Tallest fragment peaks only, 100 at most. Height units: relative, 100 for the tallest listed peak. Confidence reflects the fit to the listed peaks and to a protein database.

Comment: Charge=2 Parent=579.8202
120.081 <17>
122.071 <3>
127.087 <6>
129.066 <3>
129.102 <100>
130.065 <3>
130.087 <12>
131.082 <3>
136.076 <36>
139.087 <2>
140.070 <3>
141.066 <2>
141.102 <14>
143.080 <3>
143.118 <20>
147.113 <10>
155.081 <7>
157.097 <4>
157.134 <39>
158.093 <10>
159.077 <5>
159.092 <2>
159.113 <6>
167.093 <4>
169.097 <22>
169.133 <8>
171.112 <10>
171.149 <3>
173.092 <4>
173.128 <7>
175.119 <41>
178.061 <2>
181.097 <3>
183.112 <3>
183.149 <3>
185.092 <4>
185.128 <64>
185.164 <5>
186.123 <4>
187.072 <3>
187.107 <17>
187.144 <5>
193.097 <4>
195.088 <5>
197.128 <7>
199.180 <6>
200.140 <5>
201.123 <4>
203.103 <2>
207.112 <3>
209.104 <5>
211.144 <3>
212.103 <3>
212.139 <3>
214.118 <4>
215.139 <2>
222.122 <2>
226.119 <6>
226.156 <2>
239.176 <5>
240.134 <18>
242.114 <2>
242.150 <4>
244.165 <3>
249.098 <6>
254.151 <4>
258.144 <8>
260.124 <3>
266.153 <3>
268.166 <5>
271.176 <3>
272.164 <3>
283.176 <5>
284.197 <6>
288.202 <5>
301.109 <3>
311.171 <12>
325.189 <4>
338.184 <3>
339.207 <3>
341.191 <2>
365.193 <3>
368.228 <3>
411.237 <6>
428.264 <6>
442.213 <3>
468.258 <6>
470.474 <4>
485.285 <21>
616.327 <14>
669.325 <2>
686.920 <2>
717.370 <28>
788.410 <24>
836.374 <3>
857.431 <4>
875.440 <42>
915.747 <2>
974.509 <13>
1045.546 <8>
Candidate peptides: {"IAVSATMGPGVR": "firm, 99%"}
Error: +2.7 ppm
Matched intensity: 43%
Cleavages seen: 9 of 11
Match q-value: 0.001
Observed mass: 1157.626 Da
Order taken from the database: P9-V11
Ion assignments:
157.134  a2
158.093  y1-NH3
175.119  y1
185.128  b2
212.103  int. GPG
240.134  int. AVS-H2O
242.114  int. SAT-H2O
254.151  int. PGV
258.144  int. AVS
260.124  int. SAT
284.197  b3
311.171  int. GPGV
411.237  y4-NH3
428.264  y4
468.258  y5-NH3
485.285  y5
616.327  y6
717.370  y7
788.410  y8
857.431  y9-H2O
875.440  y9
974.509  y10
1045.546  y11

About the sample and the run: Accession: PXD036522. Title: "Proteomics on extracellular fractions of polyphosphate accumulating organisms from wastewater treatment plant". Enzyme used for proteolysis: trypsin. Fragmentation was carried out by HCD, with Q Exactive as the instrument.